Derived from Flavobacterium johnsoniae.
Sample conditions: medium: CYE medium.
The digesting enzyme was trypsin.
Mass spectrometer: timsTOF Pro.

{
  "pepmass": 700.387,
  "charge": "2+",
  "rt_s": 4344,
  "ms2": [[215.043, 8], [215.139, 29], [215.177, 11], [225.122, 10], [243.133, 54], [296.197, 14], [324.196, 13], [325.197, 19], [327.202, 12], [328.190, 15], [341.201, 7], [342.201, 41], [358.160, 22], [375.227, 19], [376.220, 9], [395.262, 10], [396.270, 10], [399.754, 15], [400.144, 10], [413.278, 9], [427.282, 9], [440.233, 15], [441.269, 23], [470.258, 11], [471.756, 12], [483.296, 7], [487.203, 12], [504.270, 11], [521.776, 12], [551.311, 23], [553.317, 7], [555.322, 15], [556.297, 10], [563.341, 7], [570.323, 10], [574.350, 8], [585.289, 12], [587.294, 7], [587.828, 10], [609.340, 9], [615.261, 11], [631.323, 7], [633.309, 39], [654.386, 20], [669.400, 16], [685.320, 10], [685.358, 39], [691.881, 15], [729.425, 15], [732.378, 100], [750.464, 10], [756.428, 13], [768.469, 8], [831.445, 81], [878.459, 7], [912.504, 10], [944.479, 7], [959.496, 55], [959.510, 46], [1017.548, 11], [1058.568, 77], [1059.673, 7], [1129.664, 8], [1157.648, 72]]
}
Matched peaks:
| m/z | ion |
|---|---|
| 375.227 | y3 +VEK |
| 504.270 | y4 +E |
| 633.309 | y5 +E |
| 732.378 | y6 +V |
| 831.445 | y7 +V |
| 959.510 | y8 +Q |
| 1058.568 | y9 +V |
| 1157.648 | y10 +V |
| 243.133 | b2 +EL |
| 342.201 | b3 +V |
| 441.269 | b4 +V |
| 570.323 | y10-H2O(2+) |
| 225.122 | b2-H2O |
| 324.196 | b3-H2O |
| 551.311 | b5-H2O |
| 215.139 | a2 |
| 413.278 | a4 |
| 691.881 | prec-NH3(2+) |
| 327.202 | int. VVQ |
| 358.160 | int. VEE |
| 487.203 | int. EEVE |
Top candidate: ELVVQVVEEVEK
Confidence: 0.99
Modified residues: none
Elemental formula: C62H106N14O22
Calculated monoisotopic mass: 1398.7606 Da
Intensity explained: 57%
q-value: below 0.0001
Measured neutral mass: 1398.759 Da
Residues the ladder does not order: E1-L2, V10-K12